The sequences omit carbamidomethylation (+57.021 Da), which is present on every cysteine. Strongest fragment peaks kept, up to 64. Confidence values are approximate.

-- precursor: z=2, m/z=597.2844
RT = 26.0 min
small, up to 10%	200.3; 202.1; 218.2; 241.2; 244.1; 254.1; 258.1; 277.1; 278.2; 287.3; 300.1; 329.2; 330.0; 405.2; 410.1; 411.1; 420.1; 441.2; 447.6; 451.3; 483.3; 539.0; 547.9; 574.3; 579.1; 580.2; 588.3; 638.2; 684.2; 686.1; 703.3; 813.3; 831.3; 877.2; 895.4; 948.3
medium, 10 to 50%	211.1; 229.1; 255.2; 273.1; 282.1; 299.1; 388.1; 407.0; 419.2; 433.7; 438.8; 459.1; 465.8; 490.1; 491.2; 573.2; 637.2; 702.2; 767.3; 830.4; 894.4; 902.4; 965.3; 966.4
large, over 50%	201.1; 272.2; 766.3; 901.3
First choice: EVAQEM[+15.9949]AFPR - almost certain, 99%
Calculated monoisotopic mass: 1192.5547 Da; Mass error: -0.3 ppm; Matched intensity: 57%; Bond coverage: 6 of 9; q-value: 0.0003; Protein match: N-acetyl-S-alkylcysteine sulfoxide monooxygenase (cmoJ, O34974); Neutral mass: 1192.554 Da; Order not fixed by the main ion series: E1-V2, F8-R10
Peak identities: a2 (201.1), b2-H2O (211.1), b2 (229.1), y2-H2O (254.1), y2-NH3 (255.2), y2 or a3 (272.2), b3-H2O (282.1), b4-H2O (410.1), y3 (419.2), y3 13C (420.1), y7 2+ (447.6), y8 2+ (483.3), y4 (490.1), y4 13C (491.2), b5-H2O (539.0), parent-H2O 2+ (588.3), y5 (637.2), y5 13C (638.2), b6-H2O (686.1), y6 (766.3), y6 13C (767.3), y7-NH3 (877.2), y7 (894.4), y7 13C (895.4), y8-NH3 (948.3), y8 (965.3), y8 13C (966.4)

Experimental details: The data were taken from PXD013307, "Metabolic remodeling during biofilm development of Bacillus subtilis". This sample is of Bacillus subtilis subsp. subtilis NCIB 3610 = ATCC 6051 = DSM 10 origin. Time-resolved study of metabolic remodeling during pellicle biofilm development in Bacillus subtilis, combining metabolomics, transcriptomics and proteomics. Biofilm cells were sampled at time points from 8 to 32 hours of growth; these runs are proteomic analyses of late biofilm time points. Proteolytic enzyme: trypsin. Fragmentation was done with HCD. The fragment scans are low resolution (about ±0.5 m/z).